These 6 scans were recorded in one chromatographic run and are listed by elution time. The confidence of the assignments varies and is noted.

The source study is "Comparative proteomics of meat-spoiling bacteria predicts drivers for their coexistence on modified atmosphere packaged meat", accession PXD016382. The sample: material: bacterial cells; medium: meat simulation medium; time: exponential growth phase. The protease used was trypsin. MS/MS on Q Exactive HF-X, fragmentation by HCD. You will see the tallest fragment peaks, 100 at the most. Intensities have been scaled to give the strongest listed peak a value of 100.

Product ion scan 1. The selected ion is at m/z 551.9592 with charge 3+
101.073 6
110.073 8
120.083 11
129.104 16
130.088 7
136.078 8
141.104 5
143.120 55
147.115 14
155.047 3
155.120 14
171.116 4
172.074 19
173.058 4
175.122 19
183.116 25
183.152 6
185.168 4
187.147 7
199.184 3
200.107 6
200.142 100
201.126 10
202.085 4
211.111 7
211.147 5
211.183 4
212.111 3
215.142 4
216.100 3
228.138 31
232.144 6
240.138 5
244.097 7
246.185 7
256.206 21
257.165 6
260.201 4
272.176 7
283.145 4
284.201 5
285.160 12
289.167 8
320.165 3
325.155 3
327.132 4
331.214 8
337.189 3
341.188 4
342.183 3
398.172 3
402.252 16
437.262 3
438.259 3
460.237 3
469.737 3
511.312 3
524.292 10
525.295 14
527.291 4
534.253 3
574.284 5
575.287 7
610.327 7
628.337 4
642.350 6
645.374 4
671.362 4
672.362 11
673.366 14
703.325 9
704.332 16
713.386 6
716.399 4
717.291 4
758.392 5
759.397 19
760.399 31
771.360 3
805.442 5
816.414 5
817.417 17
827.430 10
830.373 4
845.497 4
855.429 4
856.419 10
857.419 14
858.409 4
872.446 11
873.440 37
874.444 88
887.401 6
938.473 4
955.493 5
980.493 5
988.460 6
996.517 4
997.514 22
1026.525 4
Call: [Carbamidomethyl]-IIDGATAQNAMNHIK
Probability correct: 75%
Assignments:
101.073 → imm Q
110.073 → imm H
129.104 → y1-H2O
130.088 → y1-NH3
143.120 → a1
147.115 → y1
171.116 → b1
256.206 → a2
260.201 → y2
284.201 → b2
469.737 → y8-NH3++
511.312 → y4
527.291 → b5
610.327 → b6-H2O
628.337 → b6
642.350 → y5
713.386 → y6
827.430 → p++
938.473 → y8-NH3
955.493 → y8
1026.525 → y9

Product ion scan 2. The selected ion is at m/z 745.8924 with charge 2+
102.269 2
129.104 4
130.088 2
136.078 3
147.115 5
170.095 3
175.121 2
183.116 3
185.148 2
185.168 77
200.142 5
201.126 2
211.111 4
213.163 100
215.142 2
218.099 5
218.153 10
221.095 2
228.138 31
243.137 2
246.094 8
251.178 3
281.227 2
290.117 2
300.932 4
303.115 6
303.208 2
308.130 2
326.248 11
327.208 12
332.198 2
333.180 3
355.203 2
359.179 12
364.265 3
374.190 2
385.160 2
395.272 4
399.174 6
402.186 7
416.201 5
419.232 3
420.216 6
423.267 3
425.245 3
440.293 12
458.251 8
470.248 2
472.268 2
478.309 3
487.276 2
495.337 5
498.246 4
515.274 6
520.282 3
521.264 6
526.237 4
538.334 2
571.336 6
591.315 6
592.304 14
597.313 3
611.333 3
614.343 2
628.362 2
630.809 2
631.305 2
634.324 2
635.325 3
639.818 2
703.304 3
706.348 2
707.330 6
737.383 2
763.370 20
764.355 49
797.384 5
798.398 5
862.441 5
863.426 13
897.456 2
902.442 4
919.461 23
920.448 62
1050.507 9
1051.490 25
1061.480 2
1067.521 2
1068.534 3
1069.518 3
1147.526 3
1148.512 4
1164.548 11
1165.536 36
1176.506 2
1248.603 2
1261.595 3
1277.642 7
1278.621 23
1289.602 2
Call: IVINMGVGDATSN[Deamidated]AK
Probability correct: 95%
Organism: Brochothrix thermosphacta
Assignments:
129.104 → y1-H2O
130.088 → y1-NH3
147.115 → y1
185.168 → a2
200.142 → y2-H2O
201.126 → y2-NH3
213.163 → b2
218.099 → internal-NM-CO
218.153 → y2
228.138 → internal-IN
246.094 → internal-NM
303.115 → internal-NMG
326.248 → b3
327.208 → internal-VIN
333.180 → y3
359.179 → internal-INM
402.186 → internal-NMGV
416.201 → internal-INMG
420.216 → y4
423.267 → b4-NH3
440.293 → b4
458.251 → internal-VINM
521.264 → y5
571.336 → b5
592.304 → y6
611.333 → b6-NH3
628.362 → b6
630.809 → y13-H2O++
631.305 → y13-NH3++
639.818 → y13++
707.330 → y7
737.383 → p-NH3++
764.355 → y8
863.426 → y9
902.442 → y10-H2O
920.448 → y10
1051.490 → y11
1147.526 → y12-H2O
1148.512 → y12-NH3
1165.536 → y12
1261.595 → y13-NH3
1278.621 → y13

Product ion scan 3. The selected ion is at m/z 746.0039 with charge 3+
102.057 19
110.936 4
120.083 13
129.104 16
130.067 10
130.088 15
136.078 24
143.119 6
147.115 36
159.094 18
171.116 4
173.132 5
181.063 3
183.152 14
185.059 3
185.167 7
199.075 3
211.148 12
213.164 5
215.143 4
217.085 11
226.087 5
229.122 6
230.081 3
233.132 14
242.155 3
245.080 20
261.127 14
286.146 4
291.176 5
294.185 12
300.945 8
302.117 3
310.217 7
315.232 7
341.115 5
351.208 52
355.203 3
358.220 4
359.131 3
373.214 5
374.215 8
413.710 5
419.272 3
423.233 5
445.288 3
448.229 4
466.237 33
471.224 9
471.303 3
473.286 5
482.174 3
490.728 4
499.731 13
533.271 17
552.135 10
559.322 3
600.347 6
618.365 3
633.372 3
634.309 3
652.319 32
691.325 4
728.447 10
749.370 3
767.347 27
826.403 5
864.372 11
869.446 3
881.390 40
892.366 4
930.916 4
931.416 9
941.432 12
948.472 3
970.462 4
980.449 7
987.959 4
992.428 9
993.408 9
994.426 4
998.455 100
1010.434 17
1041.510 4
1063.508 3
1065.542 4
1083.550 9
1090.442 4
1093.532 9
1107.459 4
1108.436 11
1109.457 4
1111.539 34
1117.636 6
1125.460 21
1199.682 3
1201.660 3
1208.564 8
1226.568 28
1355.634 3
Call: YPIVSIEDGLDENDWDGFK + an aluminium ion in place of three protons (+23.958 Da) (site open)
Probability correct: 90%
Organism: Brochothrix thermosphacta
Assignments:
102.057 → imm E
120.083 → imm F
129.104 → y1-H2O
130.088 → y1-NH3
136.078 → imm Y
143.119 → internal-GL-CO
147.115 → y1
159.094 → imm W
171.116 → internal-GL
183.152 → internal-PI-CO
185.167 → internal-IV-CO
211.148 → internal-PI
213.164 → internal-IV
217.085 → internal-DE-CO
229.122 → internal-LD
230.081 → internal-ND
233.132 → a2
245.080 → internal-DE
261.127 → b2
286.146 → internal-DGL
294.185 → y2
302.117 → internal-DW
310.217 → internal-PIV
351.208 → y3
374.215 → b3
445.288 → a4
448.229 → y4-H2O
466.237 → y4
473.286 → b4
634.309 → y5-H2O
652.319 → y5
767.347 → y6
826.403 → b7
864.372 → y7-NH3
881.390 → y7
941.432 → b8
970.462 → a9
980.449 → b9-H2O
992.428 → y8-H2O
993.408 → y8-NH3
998.455 → b9
1010.434 → y8
1083.550 → a10
1093.532 → b10-H2O
1107.459 → y9-H2O
1108.436 → y9-NH3
1111.539 → b10
1125.460 → y9
1208.564 → b11-H2O
1226.568 → b11

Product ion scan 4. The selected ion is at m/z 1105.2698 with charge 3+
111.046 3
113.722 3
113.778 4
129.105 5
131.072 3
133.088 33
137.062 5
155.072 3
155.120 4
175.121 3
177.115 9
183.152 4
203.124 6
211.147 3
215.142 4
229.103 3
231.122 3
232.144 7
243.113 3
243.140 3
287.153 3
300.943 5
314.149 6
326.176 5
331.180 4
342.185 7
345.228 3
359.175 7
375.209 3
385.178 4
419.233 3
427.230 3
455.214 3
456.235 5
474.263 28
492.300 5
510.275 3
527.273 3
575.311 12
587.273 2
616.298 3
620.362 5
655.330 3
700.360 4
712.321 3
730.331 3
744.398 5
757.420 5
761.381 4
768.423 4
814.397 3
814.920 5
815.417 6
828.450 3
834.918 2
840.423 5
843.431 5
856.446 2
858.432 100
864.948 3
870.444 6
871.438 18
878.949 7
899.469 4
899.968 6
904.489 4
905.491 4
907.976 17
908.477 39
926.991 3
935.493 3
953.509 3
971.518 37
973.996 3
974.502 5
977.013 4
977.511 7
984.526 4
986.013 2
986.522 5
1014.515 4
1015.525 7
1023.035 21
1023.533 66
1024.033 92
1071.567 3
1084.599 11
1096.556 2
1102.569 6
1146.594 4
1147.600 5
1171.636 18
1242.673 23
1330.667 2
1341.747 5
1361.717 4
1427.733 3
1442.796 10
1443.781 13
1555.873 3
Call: LESANTKPFNPMINAGAITVASLLPGETPTEK with an M+2 precursor
Probability correct: 99%
Organism: Brochothrix thermosphacta
Assignments:
129.105 → y1-H2O
215.142 → a2
243.113 → internal-NAG
243.140 → b2
314.149 → internal-NAGA
359.175 → internal-PFN
385.178 → internal-PGET
456.235 → internal-NPMI
474.263 → y4
527.273 → internal-PMINA
575.311 → y5
587.273 → internal-PFNPM
616.298 → b6
700.360 → internal-PFNPMI
744.398 → b7
761.381 → y7
814.920 → b15++
815.417 → b15++ 13C
834.918 → b16-NH3++
840.423 → y8-H2O
843.431 → b16++
858.432 → y8
870.444 → b17-NH3++
878.949 → b17++
935.493 → b18++
953.509 → y9-H2O
971.518 → y9
977.013 → b19-H2O++
977.511 → b19-NH3++
986.013 → b19++
986.522 → b19++ 13C
1084.599 → y10
1102.569 → b10
1171.636 → y11
1242.673 → y12
1330.667 → b12
1341.747 → y13
1442.796 → y14
1555.873 → y15

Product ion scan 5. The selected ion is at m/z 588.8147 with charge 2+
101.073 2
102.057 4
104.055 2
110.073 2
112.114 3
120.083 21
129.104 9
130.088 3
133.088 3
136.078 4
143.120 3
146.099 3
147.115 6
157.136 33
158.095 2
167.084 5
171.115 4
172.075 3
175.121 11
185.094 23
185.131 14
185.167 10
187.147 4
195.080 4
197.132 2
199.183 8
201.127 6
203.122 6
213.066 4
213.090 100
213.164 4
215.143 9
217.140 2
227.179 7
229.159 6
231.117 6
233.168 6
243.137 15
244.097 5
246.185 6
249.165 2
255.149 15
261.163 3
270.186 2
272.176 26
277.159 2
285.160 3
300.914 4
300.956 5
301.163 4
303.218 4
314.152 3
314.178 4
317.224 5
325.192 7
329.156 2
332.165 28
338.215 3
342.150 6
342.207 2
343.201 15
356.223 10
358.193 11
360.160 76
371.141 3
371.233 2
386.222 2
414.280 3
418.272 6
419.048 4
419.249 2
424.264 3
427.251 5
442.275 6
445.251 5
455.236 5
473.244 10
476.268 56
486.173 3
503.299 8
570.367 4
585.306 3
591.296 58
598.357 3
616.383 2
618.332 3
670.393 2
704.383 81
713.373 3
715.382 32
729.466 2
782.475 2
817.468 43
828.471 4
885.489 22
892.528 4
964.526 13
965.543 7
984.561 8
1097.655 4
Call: [Delta:H(2)C(2)]-EGFLLDGFPR
Probability correct: 85%
Assignments:
102.057 → imm E
120.083 → imm F
158.095 → y1-NH3
175.121 → y1
185.094 → a2
195.080 → b2-H2O
199.183 → internal-LL-CO
213.090 → b2
227.179 → internal-LL
233.168 → internal-FL-CO
255.149 → y2-NH3
261.163 → internal-FL
272.176 → y2
332.165 → a3
342.150 → b3-H2O
342.207 → internal-LLD
360.160 → b3
419.249 → y3
445.251 → a4
455.236 → b4-H2O
473.244 → b4
476.268 → y4
591.296 → y5
704.383 → y6
817.468 → y7

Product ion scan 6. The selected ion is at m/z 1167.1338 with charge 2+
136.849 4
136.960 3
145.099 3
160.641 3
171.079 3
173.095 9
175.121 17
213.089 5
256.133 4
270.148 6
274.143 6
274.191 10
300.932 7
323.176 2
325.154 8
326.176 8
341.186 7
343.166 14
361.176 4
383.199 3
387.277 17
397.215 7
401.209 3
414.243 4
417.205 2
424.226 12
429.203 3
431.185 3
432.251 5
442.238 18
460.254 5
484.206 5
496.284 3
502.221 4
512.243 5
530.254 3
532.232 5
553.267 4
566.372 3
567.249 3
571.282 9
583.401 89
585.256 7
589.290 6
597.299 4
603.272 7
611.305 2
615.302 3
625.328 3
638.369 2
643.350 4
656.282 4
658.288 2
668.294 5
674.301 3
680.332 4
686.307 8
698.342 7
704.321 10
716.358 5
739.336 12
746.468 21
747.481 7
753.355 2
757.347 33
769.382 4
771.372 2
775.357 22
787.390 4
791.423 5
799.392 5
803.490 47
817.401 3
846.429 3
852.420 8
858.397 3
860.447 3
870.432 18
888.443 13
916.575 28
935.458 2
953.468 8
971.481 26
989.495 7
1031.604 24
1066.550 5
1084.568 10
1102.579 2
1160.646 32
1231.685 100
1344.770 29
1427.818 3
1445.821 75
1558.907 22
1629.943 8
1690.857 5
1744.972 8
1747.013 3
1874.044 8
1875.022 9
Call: TATSVEDAITIAEDIGYPVLVR
Probability correct: 99%
Assignments:
145.099 → a2
173.095 → b2
175.121 → y1
256.133 → b3-H2O
274.143 → b3
274.191 → y2
343.166 → b4-H2O
361.176 → b4
387.277 → y3
401.209 → internal-DAIT
417.205 → internal-TSVE
429.203 → internal-EDAI
431.185 → internal-SVED
442.238 → b5-H2O
566.372 → y5-NH3
571.282 → b6-H2O
583.401 → y5
589.290 → b6
686.307 → b7-H2O
704.321 → b7
746.468 → y6
757.347 → b8-H2O
775.357 → b8
803.490 → y7
860.447 → a9
870.432 → b9-H2O
888.443 → b9
916.575 → y8
971.481 → b10-H2O
989.495 → b10
1031.604 → y9
1084.568 → b11-H2O
1102.579 → b11
1160.646 → y10
1231.685 → y11
1344.770 → y12
1427.818 → y13-H2O
1445.821 → y13
1558.907 → y14
1629.943 → y15
1744.972 → y16